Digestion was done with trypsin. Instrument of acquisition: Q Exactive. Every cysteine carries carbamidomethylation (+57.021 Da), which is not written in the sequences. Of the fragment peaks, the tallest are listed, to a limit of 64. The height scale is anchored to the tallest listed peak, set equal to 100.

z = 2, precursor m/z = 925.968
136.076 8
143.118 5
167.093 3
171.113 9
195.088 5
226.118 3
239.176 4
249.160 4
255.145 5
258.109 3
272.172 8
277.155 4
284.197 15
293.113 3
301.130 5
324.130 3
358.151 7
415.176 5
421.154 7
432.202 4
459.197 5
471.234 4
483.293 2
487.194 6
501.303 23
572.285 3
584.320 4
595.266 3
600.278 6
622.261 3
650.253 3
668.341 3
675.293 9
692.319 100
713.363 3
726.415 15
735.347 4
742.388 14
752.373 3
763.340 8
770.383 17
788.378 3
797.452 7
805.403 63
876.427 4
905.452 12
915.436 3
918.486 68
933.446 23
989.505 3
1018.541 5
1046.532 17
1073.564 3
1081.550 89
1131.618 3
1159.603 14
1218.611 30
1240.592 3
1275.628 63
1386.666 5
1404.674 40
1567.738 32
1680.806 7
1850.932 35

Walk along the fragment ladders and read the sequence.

Precursor at m/z 925.968 and 2+, hence neutral mass 1849.921 Da.

y series, read from the C-terminus, starting from water plus a proton (19.018):
y2 272.172: +253.154 = a gap, perhaps P + R
y3 432.202: +160.030 = C(+57.02)
y4 595.266: +163.064 = Y
y5 692.319: +97.053 = P
y6 805.403: +113.084 = L/I
y7 918.486: +113.083 = L/I
y8 1081.550: +163.064 = Y
y9 1218.611: +137.061 = H
y10 1275.628: +57.017 = G
y11 1404.674: +129.046 = E
y12 1567.738: +163.064 = Y
y13 1680.806: +113.068 = L/I
Delta mass, final y ion to intact peptide (MH+): 170.12 = a gap, perhaps A + V, or G + L/I

The b ladder begins at 1.007 (a proton) and is read from the N-terminus:
b2 171.113: +170.106 = a gap, perhaps A + V, or G + L/I
b3 284.197: +113.084 = L/I
b ion 770.383: +486.186 = a gap, not read here
b ion 933.446: +163.063 = Y
b ion 1046.532: +113.086 = L/I

Result: <gap 170.106>LYEGHYLLPYC<gap 253.154>, incomplete where a mass is shown. Read L as L or I.

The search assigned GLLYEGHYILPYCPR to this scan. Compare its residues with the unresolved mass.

Gap 170.106 -> GL (170.106)
Gap 253.154 -> PR (253.154)
Total: 1849.919 Da calculated, 1849.921 Da from the precursor.

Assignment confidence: near certain, 99%
Peak annotations: y2 272.172 | y3 432.202 | y4 595.266 | y5 692.319 | y6 805.403 | y7 918.486 | y8 1081.550 | y9 1218.611 | y10 1275.628 | y11 1404.674 | y12 1567.738 | y13 1680.806 | b2 171.113 | b3 284.197 | b7 770.383 | b8 933.446 | b9 1046.532 | y2-NH3 255.145 | y3-NH3 415.176 | y5-NH3 675.293 | y6-NH3 788.378 | y11-H2O 1386.666 | b7-H2O 752.373 | b8-H2O 915.436 | a2 143.118 | a7 742.388 | a8 905.452 | a9 1018.541 | p 1850.932 | internal GH-CO 167.093 | internal GH 195.088 | internal LY-CO 249.160 | internal LY 277.155 | internal YE 293.113 | internal HY 301.130 | internal EGH 324.130 | internal GHY 358.151 | internal PYC 421.154 | internal GHYI 471.234 | internal YEGH 487.194 | imm(Y) 136.076
Likely interfering peptide: NSQEGIQAQLQEQYSFEAPQPGTVK, charge 3, m/z 926.45; its peaks: y5 501.303 | y7 726.415 | y8 797.452 | y10 1073.564